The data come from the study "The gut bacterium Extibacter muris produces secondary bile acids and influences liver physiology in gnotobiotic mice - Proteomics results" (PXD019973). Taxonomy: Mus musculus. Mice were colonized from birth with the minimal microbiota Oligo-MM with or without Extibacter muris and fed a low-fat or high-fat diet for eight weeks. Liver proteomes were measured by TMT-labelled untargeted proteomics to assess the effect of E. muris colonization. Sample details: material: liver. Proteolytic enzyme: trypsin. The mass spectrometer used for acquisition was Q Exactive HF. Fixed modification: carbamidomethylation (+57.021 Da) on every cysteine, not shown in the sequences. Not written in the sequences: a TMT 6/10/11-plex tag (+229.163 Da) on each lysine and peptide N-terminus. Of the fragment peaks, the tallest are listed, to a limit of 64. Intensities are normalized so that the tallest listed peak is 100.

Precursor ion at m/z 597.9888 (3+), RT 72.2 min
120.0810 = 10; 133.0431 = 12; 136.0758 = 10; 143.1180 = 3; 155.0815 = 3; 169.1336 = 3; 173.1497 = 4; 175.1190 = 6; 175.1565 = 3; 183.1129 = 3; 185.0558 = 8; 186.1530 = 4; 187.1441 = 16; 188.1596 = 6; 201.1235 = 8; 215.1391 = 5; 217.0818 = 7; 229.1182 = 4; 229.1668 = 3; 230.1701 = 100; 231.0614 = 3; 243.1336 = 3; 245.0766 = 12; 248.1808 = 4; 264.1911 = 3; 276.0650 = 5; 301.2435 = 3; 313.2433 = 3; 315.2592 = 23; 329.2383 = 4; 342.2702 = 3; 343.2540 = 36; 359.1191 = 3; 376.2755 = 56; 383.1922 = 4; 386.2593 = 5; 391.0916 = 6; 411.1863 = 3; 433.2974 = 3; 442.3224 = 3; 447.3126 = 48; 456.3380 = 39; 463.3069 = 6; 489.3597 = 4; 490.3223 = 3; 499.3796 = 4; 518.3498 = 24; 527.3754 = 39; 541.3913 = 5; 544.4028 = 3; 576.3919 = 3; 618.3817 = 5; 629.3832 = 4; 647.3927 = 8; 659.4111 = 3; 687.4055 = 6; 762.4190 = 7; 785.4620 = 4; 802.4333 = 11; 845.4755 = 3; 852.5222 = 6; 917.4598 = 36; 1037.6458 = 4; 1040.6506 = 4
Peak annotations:
y1 376.2755
y2 447.3126
y3 518.3498
y4 647.3927
y5 762.4190
b1 343.2540
b2 456.3380
b3 527.3754
b4 687.4055
b5 802.4333
b6 917.4598
y4-18 629.3832
a1 315.2592
a3 499.3796
a4 659.4111
int(DL-28) 201.1235
int(DE-28) 217.0818
int(DL) 229.1182
int(DD) 231.0614
int(DE) 245.0766
int(CD) 276.0650
int(CDD) 391.0916
imm(C(cam)) 133.0431
tag ion 230.1701
Call: ILACDDLDEAAK (near certain)
Modifications: only the fixed ones
Molecular formula: C71[13C]8H132N16[15N]2O26S
Calculated monoisotopic mass: 1790.9490 Da
Intensity explained: 73%
Backbone bonds with an ion: 11 of 11
Protein: Succinate--CoA ligase [ADP-forming] subunit beta, mitochondrial (Sucla2, Q9Z2I9)
Position in protein: 427-438
Protein's organism: Mus musculus
Observed mass: 1790.945 Da